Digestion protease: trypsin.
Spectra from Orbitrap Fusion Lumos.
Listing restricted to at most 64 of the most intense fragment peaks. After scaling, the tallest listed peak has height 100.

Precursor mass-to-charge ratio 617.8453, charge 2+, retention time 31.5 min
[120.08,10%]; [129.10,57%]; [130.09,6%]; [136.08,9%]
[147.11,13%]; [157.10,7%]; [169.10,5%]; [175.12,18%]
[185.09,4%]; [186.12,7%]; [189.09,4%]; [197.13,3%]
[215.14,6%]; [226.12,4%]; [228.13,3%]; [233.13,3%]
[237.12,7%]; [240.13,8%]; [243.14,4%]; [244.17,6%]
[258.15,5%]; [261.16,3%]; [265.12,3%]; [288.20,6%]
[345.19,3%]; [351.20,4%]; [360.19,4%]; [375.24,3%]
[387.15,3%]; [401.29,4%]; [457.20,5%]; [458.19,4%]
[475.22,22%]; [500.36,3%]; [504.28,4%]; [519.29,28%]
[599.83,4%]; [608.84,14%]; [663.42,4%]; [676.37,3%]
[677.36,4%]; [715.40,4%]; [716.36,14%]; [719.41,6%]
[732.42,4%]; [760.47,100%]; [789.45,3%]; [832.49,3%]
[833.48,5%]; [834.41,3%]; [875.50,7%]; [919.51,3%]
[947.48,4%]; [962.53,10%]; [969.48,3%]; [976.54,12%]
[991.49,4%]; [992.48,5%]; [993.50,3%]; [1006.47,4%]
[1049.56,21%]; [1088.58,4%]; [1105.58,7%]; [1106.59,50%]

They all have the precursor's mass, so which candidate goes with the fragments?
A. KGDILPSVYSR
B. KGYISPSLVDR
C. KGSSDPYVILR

Option: C; peptide: KGSSDPYVILR. Match counts for b and y ions: 4 for A, 4 for B and 15 for C.

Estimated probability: 0.99
Fragment ions: immonium Y 136.08; b2-NH3 169.10; y1 175.12; b2 186.12; y2 288.20; b4 360.19; int SSDP 387.15; y3 401.29; b5-H2O 457.20; b5-NH3 458.19; b5 475.22; y4 500.36; prec-H2O++ 608.84; y5 663.42; y6 760.47; b8 834.41; y7 875.50; b9 947.48; y8 962.53; y9 1049.56; y10-H2O 1088.58; y10 1106.59